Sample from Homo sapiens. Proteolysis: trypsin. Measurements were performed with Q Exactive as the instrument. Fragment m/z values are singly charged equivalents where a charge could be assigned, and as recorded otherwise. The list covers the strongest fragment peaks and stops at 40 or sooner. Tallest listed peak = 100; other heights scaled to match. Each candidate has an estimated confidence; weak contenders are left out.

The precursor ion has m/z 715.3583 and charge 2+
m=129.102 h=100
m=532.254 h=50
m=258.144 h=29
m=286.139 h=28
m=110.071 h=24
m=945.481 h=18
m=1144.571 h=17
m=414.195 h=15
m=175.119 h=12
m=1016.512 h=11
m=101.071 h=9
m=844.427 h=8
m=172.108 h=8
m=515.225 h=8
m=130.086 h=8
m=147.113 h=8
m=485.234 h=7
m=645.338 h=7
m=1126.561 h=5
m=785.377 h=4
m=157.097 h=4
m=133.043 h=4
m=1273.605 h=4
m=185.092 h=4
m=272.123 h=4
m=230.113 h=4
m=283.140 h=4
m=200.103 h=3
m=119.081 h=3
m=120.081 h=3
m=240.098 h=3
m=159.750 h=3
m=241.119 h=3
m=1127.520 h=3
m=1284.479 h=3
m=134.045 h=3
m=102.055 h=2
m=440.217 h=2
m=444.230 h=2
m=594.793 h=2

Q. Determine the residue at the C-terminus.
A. R = arginine.

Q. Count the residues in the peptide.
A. Peptide length = 12 residues.

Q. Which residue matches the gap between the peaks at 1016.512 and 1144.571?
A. With a residue mass of 128.059, glutamine (Q) matches the gap of 128.059.

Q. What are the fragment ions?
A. 175.119 [y1 +R], 532.254 [y4 +PME], 645.338 [y5 +I], 844.427 [y7 +QA], 945.481 [y8 +T], 1016.512 [y9 +A], 1144.571 [y10 +Q], 1273.605 [y11 +E], 157.097 [b1 +[Carbamidomethyl]-V], 286.139 [b2 +E], 414.195 [b3 +Q], 485.234 [b4 +A], 785.377 [b7 +TQA], 1126.561 [b10 +IPM], 515.225 [y4-NH3], 129.102 [a1], 258.144 [a2], 172.108 [internal QA-CO], 200.103 [internal QA], 230.113 [internal TQ], 101.071 [imm. Q], 102.055 [imm. E]

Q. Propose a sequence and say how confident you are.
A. {"[Carbamidomethyl]-VEQATQAIPMER": 0.85, "other": 0.15}

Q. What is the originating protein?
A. Amyloid beta precursor like protein 1 (APLP1, P51693), residues 107 to 118.

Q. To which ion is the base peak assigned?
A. The signal at m/z 129.102 corresponds to a1, namely the first residue (V), charge 1+, minus CO.